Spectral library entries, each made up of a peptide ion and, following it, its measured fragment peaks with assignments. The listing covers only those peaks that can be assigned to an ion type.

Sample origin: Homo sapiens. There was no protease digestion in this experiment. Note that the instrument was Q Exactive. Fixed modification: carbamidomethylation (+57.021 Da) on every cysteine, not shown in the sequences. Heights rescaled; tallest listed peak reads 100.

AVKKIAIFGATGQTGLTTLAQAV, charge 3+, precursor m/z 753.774
101.071: 20 (Q immonium), 118.086: 29 (y1), 120.081: 56 (F immonium), 143.118: 18 (a2), 189.123: 43 (y2), 200.103: 25 (internal AQ), 215.139: 7 (internal LT), 271.140: 5 (internal AQA), 300.153: 5 (y3-NH3), 317.182: 7 (y3),
611.423: 5 (b6), 724.509: 10 (b7), 963.565: 5 (b20-NH3++), 1100.672: 7 (b11), 1386.810: 10 (b14), 1425.822: 14 (b15-H2O), 1443.832: 36 (b15), 1556.915: 31 (b16), 1639.956: 36 (b17-H2O), 1657.951: 6 (b17),
1740.997: 100 (b18-H2O), 1758.999: 35 (b18), 1854.078: 25 (b19-H2O), 1872.089: 37 (b19), 1943.133: 39 (b20), 2071.190: 34 (b21)
Match probability: 99%